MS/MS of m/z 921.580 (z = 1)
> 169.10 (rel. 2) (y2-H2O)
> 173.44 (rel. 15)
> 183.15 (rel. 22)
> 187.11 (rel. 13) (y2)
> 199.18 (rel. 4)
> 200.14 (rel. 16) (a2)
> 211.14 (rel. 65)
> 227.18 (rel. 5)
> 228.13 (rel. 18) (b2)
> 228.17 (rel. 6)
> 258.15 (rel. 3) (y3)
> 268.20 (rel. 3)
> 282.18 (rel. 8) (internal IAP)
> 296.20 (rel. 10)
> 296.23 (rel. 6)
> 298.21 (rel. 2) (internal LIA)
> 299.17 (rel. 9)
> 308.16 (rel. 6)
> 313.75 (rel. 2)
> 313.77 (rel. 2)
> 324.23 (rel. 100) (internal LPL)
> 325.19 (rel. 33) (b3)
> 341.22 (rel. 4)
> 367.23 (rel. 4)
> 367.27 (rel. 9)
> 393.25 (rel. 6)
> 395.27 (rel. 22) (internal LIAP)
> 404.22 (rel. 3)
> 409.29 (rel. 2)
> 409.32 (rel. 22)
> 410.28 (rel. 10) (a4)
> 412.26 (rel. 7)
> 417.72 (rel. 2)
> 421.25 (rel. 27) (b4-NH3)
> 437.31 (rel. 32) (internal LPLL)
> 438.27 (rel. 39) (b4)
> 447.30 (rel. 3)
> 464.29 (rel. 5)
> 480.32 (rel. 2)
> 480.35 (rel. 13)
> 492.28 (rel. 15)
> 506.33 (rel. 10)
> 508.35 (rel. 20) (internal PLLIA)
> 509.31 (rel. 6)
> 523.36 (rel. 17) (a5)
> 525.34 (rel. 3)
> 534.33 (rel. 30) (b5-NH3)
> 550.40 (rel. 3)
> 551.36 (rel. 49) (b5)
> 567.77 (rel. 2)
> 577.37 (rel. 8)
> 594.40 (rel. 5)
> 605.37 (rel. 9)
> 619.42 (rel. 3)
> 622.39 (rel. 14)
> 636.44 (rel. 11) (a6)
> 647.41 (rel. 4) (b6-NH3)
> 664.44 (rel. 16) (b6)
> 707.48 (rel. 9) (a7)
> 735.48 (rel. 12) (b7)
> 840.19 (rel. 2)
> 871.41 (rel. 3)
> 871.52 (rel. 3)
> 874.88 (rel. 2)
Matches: {"NLPLLIAPA": "99%"}
Chemical formula: C44H76N10O11 | Calculated mass: 920.5695 Da | Matched intensity: 60% | Cleavages seen: 6 of 8 | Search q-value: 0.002 | From protein: Vasorin (VASN, Q6EMK4) | Location: 573-581

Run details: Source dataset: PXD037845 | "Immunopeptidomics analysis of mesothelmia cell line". Organism(s): Homo sapiens. Cryomilled cells lysed in IGEPAL buffer; HLA-I complexes captured with W6/32 antibody, eluted with 10% acetic acid, RP-HPLC fractionated into 48 fractions concatenated to 10; nanoLC C18 Orbitrap Fusion DDA, HCD, no enzyme. Digestion protocol: none (no protease). The instrument used was Orbitrap Fusion.